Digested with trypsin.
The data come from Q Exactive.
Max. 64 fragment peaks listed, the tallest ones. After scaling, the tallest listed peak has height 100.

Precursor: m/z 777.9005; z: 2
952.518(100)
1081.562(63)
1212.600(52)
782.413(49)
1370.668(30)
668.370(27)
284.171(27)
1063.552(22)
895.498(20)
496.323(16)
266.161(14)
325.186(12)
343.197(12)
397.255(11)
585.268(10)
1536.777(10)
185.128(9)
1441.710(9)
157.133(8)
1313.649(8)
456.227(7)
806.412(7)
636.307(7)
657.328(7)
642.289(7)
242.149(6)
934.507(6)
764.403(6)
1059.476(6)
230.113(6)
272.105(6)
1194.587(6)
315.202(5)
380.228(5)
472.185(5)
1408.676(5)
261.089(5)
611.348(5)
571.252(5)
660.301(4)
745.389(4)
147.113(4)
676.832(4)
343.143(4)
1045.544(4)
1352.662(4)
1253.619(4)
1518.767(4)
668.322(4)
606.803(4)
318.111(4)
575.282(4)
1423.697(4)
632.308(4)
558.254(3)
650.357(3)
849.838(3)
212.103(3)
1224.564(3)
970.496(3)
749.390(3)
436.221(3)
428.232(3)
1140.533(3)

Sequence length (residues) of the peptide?
Length: 15 residues.

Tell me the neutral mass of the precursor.
Mass (neutral) 1553.786 Da, computed as (m/z − 1.00728) × 2.

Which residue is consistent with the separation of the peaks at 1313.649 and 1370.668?
The match is glycine (G): gap 57.019, residue mass 57.021.

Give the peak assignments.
[(147.113, "y(1)+ +K"), (284.171, "y(2)+ +H"), (397.255, "y(3)+ +I"), (496.323, "y(4)+ +V"), (611.348, "y(5)+ +D"), (668.370, "y(6)+ +G"), (782.413, "y(7)+ +N"), (895.498, "y(8)+ +L"), (952.518, "y(9)+ +G"), (1081.562, "y(10)+ +E"), (1212.600, "y(11)+ +M"), (606.803, "y(11)++"), (1313.649, "y(12)+ +T"), (657.328, "y(12)++"), (1370.668, "y(13)+ +G"), (1441.710, "y(14)+ +A"), (185.128, "b(2)+ +LA"), (242.149, "b(3)+ +G"), (343.197, "b(4)+ +T"), (660.301, "b(7)+ +MEG"), (1059.476, "b(11)+"), (1408.676, "b(14)+ +VIH"), (266.161, "y(2)-H2O+"), (380.228, "y(3)-NH3+"), (650.357, "y(6)-H2O+"), (764.403, "y(7)-H2O+"), (934.507, "y(9)-H2O+"), (1063.552, "y(10)-H2O+"), (1194.587, "y(11)-H2O+"), (1352.662, "y(13)-H2O+"), (676.832, "y(13)-H2O++"), (1423.697, "y(14)-H2O+"), (325.186, "b(4)-H2O+"), (456.227, "b(5)-H2O+"), (585.268, "b(6)-H2O+"), (642.289, "b(7)-H2O+"), (1140.533, "b(12)-H2O+"), (1253.619, "b(13)-H2O+"), (157.133, "a(2)+"), (315.202, "a(4)+"), (632.308, "a(7)+"), (212.103, "internal AGT-H2O"), (230.113, "internal AGT"), (261.089, "internal ME"), (318.111, "internal MEG")]

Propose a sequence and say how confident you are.
LAGTMEGLNGDVIHK
Assignment confidence: 99%

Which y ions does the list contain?
y1, y2, y3, y4, y5, y6, y7, y8, y9, y10, y11, y12, y13 and y14.